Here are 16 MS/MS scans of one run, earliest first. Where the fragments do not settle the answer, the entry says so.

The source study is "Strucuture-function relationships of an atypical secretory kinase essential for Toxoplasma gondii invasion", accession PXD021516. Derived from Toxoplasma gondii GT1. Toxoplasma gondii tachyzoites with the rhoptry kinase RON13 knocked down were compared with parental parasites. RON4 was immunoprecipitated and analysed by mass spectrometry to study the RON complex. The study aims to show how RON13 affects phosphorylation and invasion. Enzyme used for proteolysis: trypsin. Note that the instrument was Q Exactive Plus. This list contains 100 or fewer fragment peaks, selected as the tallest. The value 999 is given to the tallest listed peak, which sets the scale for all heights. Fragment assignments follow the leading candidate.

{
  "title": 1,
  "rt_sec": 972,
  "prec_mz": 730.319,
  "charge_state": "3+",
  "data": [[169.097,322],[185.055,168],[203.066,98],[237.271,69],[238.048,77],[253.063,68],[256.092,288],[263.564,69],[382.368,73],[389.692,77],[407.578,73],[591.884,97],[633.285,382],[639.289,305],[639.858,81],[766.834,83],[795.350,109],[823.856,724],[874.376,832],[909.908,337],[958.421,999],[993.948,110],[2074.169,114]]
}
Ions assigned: 766.834 is y14²⁺ | 795.350 is y15²⁺ | 823.856 is y16²⁺ | 874.376 is y17²⁺ | 909.908 is y18²⁺ | 958.421 is y19²⁺ | 639.289 is y19³⁺ | 993.948 is y20²⁺ | 203.066 is b2 | 185.055 is b2-H2O | 256.092 is b3-H2O | 169.097 is int AP
Best candidate: DSAPATGGASADRDQNGGQEER (90%)
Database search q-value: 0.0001; From protein: FHA domain-containing protein (TGGT1_202840, S7UVL8); Measured neutral mass: 2187.935 Da

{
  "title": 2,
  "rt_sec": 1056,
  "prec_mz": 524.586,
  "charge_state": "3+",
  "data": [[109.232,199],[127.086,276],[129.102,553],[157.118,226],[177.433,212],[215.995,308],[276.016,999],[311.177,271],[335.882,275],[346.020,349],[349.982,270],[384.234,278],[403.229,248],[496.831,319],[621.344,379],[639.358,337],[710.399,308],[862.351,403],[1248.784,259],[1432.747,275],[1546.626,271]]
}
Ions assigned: 862.351 is y8 | 384.234 is b4 | 639.358 is b7 | 710.399 is b8 | 621.344 is b7-H2O | 311.177 is b7-H2O²⁺
Best candidate: RVAGPASAPESDSGDR (60%)
Measured neutral mass: 1570.736 Da

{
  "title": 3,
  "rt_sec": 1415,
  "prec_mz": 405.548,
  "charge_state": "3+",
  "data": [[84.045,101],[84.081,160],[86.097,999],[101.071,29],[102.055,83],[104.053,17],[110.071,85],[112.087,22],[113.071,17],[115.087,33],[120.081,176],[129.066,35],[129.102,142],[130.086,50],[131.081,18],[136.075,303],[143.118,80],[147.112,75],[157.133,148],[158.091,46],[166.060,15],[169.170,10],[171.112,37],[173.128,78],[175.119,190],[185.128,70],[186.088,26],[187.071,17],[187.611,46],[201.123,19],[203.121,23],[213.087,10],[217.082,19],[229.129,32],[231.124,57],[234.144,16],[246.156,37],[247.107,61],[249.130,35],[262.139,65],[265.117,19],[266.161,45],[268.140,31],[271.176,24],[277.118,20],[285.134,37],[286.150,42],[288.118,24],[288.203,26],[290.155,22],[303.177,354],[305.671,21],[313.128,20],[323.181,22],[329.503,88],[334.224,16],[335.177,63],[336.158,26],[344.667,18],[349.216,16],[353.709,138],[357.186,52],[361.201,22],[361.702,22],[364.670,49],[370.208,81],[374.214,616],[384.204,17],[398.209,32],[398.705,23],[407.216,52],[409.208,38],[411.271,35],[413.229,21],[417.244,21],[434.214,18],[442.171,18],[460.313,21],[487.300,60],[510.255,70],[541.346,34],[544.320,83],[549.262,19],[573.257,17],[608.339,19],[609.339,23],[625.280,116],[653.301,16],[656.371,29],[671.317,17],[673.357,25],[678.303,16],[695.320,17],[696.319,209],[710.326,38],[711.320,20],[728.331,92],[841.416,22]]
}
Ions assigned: 175.119 is y1 | 246.156 is y2 | 303.177 is y3 | 374.214 is y4 | 187.611 is y4²⁺ | 487.300 is y5 | 544.320 is y6 | 673.357 is y7 | 268.140 is y8³⁺ | 266.161 is b2 | 413.229 is b3 | 671.317 is b5 | 336.158 is b5²⁺ | 728.331 is b6 | 364.670 is b6²⁺ | 841.416 is b7 | 158.091 is y1-NH3 | 229.129 is y2-NH3 | 286.150 is y3-NH3 | 357.186 is y4-NH3 | 653.301 is b5-H2O | 710.326 is b6-H2O | 101.071 is int AG-CO | 129.066 is int AG | 143.118 is int GL-CO | 157.133 is int LA-CO | 171.112 is int GL | 185.128 is int LA | 187.071 is int EG | 277.118 is int FE | 285.134 is int HF | 84.045 is imm. E-H2O | 84.081 is imm. K-NH3 | 86.097 is imm. L/I | 102.055 is imm. E | 110.071 is imm. H | 112.087 is imm. R-NH3 | 120.081 is imm. F
Best candidate: KHFEEGLAGAR (99%)
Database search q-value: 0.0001; From protein: Cell division protein CDC48CY (TGGT1_273090, A0A125YX44); Measured neutral mass: 1213.622 Da

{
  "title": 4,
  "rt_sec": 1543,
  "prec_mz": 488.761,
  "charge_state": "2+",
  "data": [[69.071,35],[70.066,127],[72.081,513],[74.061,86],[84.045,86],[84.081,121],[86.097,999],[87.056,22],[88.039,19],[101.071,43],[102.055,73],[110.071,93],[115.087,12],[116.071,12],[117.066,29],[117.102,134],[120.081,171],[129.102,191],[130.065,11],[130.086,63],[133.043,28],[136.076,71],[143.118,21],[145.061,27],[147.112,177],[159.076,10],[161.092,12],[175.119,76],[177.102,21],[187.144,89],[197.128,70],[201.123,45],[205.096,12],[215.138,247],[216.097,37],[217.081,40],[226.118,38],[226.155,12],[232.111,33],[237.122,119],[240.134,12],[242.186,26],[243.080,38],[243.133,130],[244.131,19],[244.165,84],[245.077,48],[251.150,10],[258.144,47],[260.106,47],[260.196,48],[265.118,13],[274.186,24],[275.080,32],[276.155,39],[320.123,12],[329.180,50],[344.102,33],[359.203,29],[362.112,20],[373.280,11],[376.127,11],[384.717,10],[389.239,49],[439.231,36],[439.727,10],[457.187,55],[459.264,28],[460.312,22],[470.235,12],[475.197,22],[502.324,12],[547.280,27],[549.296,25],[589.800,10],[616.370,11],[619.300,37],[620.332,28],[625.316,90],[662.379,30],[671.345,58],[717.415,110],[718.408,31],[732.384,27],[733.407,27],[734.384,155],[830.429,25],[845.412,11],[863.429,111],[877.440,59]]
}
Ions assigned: 147.112 is y1 | 260.196 is y2 | 373.280 is y3 | 460.312 is y4 | 734.384 is y6 | 863.429 is y7 | 243.133 is b2 | 129.102 is y1-H2O | 130.086 is y1-NH3 | 242.186 is y2-H2O | 845.412 is y7-H2O | 215.138 is a2 | 329.180 is a3 | 344.102 is int NC[+57.0215]S-H2O | 362.112 is int NC[+57.0215]S | 475.197 is int NC[+57.0215]SI | 84.045 is imm. E-H2O | 84.081 is imm. K-NH3 | 86.097 is imm. L/I | 87.056 is imm. N | 102.055 is imm. E | 133.043 is imm. C(cam)
Best candidate: IENC[+57.0215]SIIK (99%)
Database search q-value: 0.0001; Measured neutral mass: 975.507 Da

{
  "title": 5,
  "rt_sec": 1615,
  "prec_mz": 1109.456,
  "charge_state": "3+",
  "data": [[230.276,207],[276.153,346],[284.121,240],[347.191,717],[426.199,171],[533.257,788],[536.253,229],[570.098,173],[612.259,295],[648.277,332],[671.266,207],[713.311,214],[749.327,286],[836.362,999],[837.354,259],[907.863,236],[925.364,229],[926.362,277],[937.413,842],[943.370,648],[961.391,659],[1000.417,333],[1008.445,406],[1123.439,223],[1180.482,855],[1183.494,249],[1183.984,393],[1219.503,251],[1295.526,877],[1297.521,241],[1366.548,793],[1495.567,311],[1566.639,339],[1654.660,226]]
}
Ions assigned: 276.153 is y2 | 347.191 is y3 | 533.257 is y5 | 648.277 is y6 | 749.327 is y7 | 836.362 is y8 | 937.413 is y9 | 1008.445 is y10 | 1180.482 is y12 | 1295.526 is y13 | 1366.548 is y14 | 1566.639 is y16 | 1183.494 is y25²⁺ | 961.391 is b11 | 671.266 is b8-H2O | 943.370 is b11-H2O | 1297.521 is b15-H2O | 426.199 is int PEGAA
Best candidate: TASGGDAENSAPEGAAGETSAEADGDATSTDGEAEK (90%)
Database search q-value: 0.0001; From protein: Uncharacterized protein (TGGT1_244250, S7UEL7); Measured neutral mass: 3325.346 Da

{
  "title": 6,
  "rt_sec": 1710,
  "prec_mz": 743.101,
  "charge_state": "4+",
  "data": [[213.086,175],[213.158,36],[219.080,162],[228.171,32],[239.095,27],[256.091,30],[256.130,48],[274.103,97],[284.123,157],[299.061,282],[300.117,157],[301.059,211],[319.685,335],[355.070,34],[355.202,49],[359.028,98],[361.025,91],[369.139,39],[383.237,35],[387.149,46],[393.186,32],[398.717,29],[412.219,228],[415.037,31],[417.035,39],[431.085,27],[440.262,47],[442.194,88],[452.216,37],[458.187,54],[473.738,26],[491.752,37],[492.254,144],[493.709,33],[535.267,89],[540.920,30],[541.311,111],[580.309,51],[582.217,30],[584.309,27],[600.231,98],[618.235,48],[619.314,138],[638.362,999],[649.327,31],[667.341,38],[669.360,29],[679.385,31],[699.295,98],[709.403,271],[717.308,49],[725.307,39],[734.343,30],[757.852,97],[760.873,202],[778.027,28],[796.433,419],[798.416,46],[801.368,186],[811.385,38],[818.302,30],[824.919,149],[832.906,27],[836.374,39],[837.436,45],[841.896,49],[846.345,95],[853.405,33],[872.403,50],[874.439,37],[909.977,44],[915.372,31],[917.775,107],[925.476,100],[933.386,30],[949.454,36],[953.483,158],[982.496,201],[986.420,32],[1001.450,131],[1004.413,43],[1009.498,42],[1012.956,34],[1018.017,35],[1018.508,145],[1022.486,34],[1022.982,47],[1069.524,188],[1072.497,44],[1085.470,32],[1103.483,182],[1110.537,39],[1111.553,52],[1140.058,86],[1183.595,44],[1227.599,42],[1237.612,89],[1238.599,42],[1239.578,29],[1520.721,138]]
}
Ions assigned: 383.237 is y3 | 440.262 is y4 | 541.311 is y5 | 638.362 is y6 | 319.685 is y6²⁺ | 709.403 is y7 | 355.202 is y7²⁺ | 796.433 is y8 | 398.717 is y8²⁺ | 925.476 is y9 | 982.496 is y10 | 491.752 is y10²⁺ | 1069.524 is y11 | 535.267 is y11²⁺ | 1237.612 is y13 | 619.314 is y13²⁺ | 1520.721 is y16 | 760.873 is y16²⁺ | 824.919 is y17²⁺ | 874.439 is y18²⁺ | 909.977 is y19²⁺ | 953.483 is y20²⁺ | 1018.017 is y21²⁺ | 917.775 is y29³⁺ | 219.080 is b2 | 228.171 is y2-H2O | 1009.498 is y21-NH3²⁺ | 818.302 is b9-H2O | 213.086 is int PD | 256.091 is int SGE-H2O | 256.130 is int PAS | 274.103 is int SGE | 284.123 is int PGE | 300.117 is int SPD | 387.149 is int SPDS | 393.186 is int PTGH | 412.219 is int KPGE | 442.194 is int PASGE | 452.216 is int PGEPA | 492.254 is int PTGHV
Best candidate: MSPDSSSGSVESAVKPGEPASGESAPTGHVK (99%)
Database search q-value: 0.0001; From protein: Uncharacterized protein (TGGT1_307810, A0A125YY67); Measured neutral mass: 2968.375 Da

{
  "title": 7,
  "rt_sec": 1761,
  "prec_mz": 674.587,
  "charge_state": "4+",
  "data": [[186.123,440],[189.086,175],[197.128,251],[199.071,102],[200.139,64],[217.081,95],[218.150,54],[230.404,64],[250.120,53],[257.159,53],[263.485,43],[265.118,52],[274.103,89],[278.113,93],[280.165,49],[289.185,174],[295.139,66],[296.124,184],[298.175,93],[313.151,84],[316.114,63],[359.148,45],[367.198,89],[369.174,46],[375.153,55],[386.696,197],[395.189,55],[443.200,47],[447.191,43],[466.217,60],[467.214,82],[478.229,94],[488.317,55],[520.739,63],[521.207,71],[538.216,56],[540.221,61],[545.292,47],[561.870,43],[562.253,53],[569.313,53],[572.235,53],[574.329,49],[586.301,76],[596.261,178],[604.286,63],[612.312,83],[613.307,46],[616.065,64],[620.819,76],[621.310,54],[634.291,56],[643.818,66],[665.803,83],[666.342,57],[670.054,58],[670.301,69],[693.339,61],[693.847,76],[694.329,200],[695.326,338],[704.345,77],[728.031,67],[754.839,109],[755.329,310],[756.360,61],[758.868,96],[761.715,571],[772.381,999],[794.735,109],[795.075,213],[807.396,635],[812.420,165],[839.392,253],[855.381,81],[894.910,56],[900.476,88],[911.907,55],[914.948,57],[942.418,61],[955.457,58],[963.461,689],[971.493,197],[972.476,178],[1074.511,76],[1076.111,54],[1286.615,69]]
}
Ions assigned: 218.150 is y2 | 289.185 is y3 | 604.286 is y6 | 772.381 is y8 | 386.696 is y8²⁺ | 900.476 is y9 | 586.301 is y12²⁺ | 1286.615 is y13 | 643.818 is y13²⁺ | 693.339 is y14²⁺ | 758.868 is y15²⁺ | 807.396 is y16²⁺ | 914.948 is y18²⁺ | 963.461 is y19²⁺ | 704.345 is y21³⁺ | 728.031 is y22³⁺ | 761.715 is y23³⁺ | 794.735 is y24³⁺ | 217.081 is b2 | 200.139 is y2-H2O | 199.071 is b2-H2O | 296.124 is b3-H2O | 395.189 is b4-H2O | 189.086 is a2 | 186.123 is int GK | 197.128 is int PV | 257.159 is int AGK | 280.165 is int PVT-H2O | 295.139 is int PSQ-H2O | 298.175 is int PVT | 313.151 is int PSQ | 316.114 is int DEA | 369.174 is int PAAE | 572.235 is int PMVDE | 795.075 is y24³⁺ iso1
Best candidate: ESPVTAGKPSQPMVDEAAKPAAEDAAK (99%)
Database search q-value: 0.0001; From protein: Uncharacterized protein (TGGT1_225540, S7UX33); Measured neutral mass: 2694.319 Da

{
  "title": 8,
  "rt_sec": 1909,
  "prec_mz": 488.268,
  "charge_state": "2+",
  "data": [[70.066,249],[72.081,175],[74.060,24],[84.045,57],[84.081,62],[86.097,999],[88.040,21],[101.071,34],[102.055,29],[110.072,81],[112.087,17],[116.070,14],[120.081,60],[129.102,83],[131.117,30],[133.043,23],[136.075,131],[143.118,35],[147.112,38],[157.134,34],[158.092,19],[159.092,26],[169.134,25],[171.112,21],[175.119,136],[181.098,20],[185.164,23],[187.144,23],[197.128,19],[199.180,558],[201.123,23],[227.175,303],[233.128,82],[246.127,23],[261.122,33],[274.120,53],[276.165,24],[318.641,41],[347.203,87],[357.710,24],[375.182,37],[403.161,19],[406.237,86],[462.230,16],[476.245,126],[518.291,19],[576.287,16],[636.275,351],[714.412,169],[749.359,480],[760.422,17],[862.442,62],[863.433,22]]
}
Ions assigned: 175.119 is y1 | 276.165 is y2 | 347.203 is y3 | 476.245 is y4 | 636.275 is y5 | 318.641 is y5²⁺ | 749.359 is y6 | 375.182 is y6²⁺ | 862.442 is y7 | 227.175 is b2 | 158.092 is y1-NH3 | 199.180 is a2 | 246.127 is int LC[+57.0215]-CO | 274.120 is int LC[+57.0215] | 403.161 is int LC[+57.0215]E | 74.060 is imm. T | 84.045 is imm. E-H2O | 86.097 is imm. L/I | 102.055 is imm. E | 112.087 is imm. R-NH3 | 133.043 is imm. C(cam)
Best candidate: LLLC[+57.0215]EATR (99%)
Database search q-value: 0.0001; From protein: arginine--tRNA ligase (TGGT1_210840, S7UKP6); Measured neutral mass: 974.521 Da

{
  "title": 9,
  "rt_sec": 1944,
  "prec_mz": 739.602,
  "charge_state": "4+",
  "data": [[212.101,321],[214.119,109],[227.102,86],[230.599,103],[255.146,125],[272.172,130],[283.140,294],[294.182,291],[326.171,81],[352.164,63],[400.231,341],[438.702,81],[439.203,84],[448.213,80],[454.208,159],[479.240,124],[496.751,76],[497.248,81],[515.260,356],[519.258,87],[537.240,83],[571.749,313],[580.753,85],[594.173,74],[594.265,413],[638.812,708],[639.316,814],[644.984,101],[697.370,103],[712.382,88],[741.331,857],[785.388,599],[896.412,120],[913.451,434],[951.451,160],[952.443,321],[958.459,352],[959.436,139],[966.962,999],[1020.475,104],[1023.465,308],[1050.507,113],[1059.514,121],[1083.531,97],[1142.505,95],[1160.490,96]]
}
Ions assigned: 272.172 is y2 | 400.231 is y3 | 515.260 is y4 | 785.388 is y7 | 913.451 is y8 | 966.962 is y19²⁺ | 644.984 is y19³⁺ | 1059.514 is y22²⁺ | 479.240 is b5 | 594.265 is b6 | 741.331 is b7 | 448.213 is b9²⁺ | 952.443 is b10 | 1023.465 is b11 | 255.146 is y2-NH3 | 497.248 is y4-H2O | 896.412 is y8-NH3 | 958.459 is y19-NH3²⁺ | 1050.507 is y22-H2O²⁺ | 439.203 is b9-H2O²⁺ | 580.753 is b13-NH3²⁺ | 212.101 is int PGG | 214.119 is int NV | 283.140 is int PGGA
Best candidate: GHANVDFPGGAPGASQHSGQGLQGNVDQPR (90%)
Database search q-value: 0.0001; From protein: MIF4G domain-containing protein (TGGT1_254940, S7W271); Measured neutral mass: 2954.379 Da

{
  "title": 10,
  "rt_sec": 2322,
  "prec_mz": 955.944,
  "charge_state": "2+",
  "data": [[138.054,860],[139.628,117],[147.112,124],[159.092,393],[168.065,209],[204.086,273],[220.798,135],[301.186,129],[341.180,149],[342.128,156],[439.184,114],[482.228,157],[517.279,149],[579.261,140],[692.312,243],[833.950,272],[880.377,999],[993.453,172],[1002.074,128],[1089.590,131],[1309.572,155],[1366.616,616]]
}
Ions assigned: 147.112 is y1 | 692.312 is y6 | 880.377 is y8 | 993.453 is y9 | 1309.572 is y12 | 1366.616 is y13 | 341.180 is b4-H2O | 159.092 is imm. W
Best candidate: VTTGWGTNTIGMSEEEAK (90%)
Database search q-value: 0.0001; From protein: Peptidase M20D, amidohydrolase (TGGT1_213520, S7UP86); Measured neutral mass: 1909.873 Da

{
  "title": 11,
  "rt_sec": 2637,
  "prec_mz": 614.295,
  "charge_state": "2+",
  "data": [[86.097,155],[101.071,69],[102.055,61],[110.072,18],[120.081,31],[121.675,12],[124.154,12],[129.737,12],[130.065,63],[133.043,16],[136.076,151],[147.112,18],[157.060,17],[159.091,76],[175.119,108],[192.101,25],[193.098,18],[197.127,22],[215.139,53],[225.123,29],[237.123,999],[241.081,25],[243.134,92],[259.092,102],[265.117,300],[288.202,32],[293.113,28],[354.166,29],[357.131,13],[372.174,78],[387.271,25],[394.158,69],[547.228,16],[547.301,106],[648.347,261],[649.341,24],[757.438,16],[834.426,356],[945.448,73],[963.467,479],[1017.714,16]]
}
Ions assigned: 175.119 is y1 | 288.202 is y2 | 387.271 is y3 | 547.301 is y4 | 648.347 is y5 | 834.426 is y6 | 963.467 is y7 | 265.117 is b2 | 394.158 is b3 | 945.448 is y7-H2O | 237.123 is a2 | 293.113 is int YE | 547.228 is int WTC[+57.0215]V | 86.097 is imm. L/I | 102.055 is imm. E | 133.043 is imm. C(cam) | 136.076 is imm. Y | 159.091 is imm. W
Best candidate: TYEWTC[+57.0215]VLR (99%)
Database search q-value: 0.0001; From protein: GMP synthase [glutamine-hydrolyzing] (TGGT1_230450, S7WIM0); Measured neutral mass: 1226.575 Da

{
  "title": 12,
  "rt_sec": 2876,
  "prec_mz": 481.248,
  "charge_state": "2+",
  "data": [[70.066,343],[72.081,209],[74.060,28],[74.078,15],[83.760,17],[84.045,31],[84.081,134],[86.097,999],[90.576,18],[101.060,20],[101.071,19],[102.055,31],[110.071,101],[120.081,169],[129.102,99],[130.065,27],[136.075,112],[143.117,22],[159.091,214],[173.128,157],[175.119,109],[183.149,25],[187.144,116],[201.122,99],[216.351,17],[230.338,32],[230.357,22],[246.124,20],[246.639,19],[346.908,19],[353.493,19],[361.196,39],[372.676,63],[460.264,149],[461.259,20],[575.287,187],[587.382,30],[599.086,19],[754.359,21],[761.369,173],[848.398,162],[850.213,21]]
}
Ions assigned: 175.119 is y1 | 361.196 is y2 | 460.264 is y3 | 575.287 is y4 | 761.369 is y5 | 848.398 is y6 | 201.122 is b2 | 372.676 is y5-NH3²⁺ | 173.128 is a2 | 72.081 is imm. V | 86.097 is imm. L/I | 159.091 is imm. W
Best candidate: LSWDVWR (99%)
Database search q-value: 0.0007; From protein: WD domain, G-beta repeat-containing protein (TGGT1_228400, S7UXV0); Measured neutral mass: 960.481 Da

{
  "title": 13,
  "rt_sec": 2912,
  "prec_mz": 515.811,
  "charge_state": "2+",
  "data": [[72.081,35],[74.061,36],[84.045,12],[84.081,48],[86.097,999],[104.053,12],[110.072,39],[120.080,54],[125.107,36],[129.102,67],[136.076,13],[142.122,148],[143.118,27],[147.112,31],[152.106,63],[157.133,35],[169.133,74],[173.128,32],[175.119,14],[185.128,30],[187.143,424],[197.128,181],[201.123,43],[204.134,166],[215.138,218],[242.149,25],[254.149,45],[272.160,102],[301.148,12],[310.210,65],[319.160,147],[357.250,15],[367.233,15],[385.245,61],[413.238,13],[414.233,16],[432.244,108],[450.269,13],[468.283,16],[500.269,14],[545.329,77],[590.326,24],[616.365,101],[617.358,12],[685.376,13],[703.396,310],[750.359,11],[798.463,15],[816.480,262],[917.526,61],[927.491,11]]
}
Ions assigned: 147.112 is y1 | 703.396 is y6 | 816.480 is y7 | 917.526 is y8 | 215.138 is b2 | 129.102 is y1-H2O | 798.463 is y7-H2O | 197.128 is b2-H2O | 310.210 is b3-H2O | 187.143 is a2 | 385.245 is int TLLG | 413.238 is int LLGE | 74.061 is imm. T | 84.045 is imm. E-H2O | 84.081 is imm. K-NH3 | 86.097 is imm. L/I
Best candidate: LTLLGEEKK (99%)
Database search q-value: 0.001; From protein: Pyruvate phosphate dikinase, pep/pyruvate binding domain-containing protein (TGGT1_290960, S7W4G5); Measured neutral mass: 1029.607 Da

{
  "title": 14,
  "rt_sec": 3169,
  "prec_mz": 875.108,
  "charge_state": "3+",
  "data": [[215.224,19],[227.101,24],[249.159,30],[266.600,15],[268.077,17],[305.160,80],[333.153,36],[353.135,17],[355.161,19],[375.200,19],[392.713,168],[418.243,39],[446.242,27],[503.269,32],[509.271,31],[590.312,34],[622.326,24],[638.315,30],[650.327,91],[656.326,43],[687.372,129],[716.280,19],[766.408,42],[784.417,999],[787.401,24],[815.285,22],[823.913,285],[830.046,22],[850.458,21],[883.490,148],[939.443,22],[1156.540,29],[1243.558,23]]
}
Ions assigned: 590.312 is y6 | 687.372 is y7 | 784.417 is y8 | 392.713 is y8²⁺ | 883.490 is y9 | 333.153 is b4 | 446.242 is b5 | 503.269 is b6 | 650.327 is b7 | 1156.540 is b12 | 766.408 is y8-H2O | 305.160 is a4 | 418.243 is a5 | 227.101 is int PE | 355.161 is int GPEA | 375.200 is int GGFL | 509.271 is int PPSAGV
Best candidate: AGGFLGFTAYNGPEASSLVPPSAGVEK (90%)
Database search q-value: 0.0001; From protein: Lectin family protein (TGGT1_258950, S7UYG3); Measured neutral mass: 2622.302 Da

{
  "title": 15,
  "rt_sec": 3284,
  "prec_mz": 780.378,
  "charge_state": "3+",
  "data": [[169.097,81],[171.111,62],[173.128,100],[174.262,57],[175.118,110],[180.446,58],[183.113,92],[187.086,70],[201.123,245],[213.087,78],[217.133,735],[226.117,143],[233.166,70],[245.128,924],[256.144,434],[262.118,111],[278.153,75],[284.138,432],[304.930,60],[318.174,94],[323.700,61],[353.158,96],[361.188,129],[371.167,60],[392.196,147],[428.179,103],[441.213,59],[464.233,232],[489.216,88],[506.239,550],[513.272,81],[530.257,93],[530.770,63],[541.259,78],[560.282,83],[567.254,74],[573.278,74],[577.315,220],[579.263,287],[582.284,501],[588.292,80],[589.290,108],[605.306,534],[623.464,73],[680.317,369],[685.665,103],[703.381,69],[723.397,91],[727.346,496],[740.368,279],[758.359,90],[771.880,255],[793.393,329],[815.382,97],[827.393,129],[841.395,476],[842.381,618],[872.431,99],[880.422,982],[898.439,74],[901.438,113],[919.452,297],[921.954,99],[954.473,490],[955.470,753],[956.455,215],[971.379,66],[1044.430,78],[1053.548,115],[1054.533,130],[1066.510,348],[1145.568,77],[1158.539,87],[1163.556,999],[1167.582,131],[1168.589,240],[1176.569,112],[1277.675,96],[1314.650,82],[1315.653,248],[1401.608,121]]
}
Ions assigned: 464.233 is y4 | 579.263 is y5 | 680.317 is y6 | 793.393 is y7 | 880.422 is y8 | 1066.510 is y9 | 1163.556 is y10 | 582.284 is y10²⁺ | 703.381 is b6 | 919.452 is b8 | 1176.569 is b10 | 901.438 is b8-H2O | 872.431 is b15-NH3²⁺ | 541.259 is int WAPW
Best candidate: EANKFLTDWAPWSLTDSTEK (90%)
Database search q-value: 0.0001; From protein: methionine--tRNA ligase (TGGT1_289300, S7VYI1); Measured neutral mass: 2338.112 Da

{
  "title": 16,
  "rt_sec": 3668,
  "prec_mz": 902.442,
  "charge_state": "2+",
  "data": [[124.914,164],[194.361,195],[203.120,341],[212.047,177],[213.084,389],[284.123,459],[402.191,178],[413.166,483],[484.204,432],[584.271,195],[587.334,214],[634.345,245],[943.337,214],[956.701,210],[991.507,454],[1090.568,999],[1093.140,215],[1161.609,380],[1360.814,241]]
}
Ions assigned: 991.507 is y8 | 1090.568 is y9 | 1161.609 is y10 | 203.120 is a2 | 284.123 is int PDA | 413.166 is int PDAE | 484.204 is int PDAEA
Best candidate: MVPDAEAVC[+57.0215]IMVEALR (60%)
Measured neutral mass: 1802.869 Da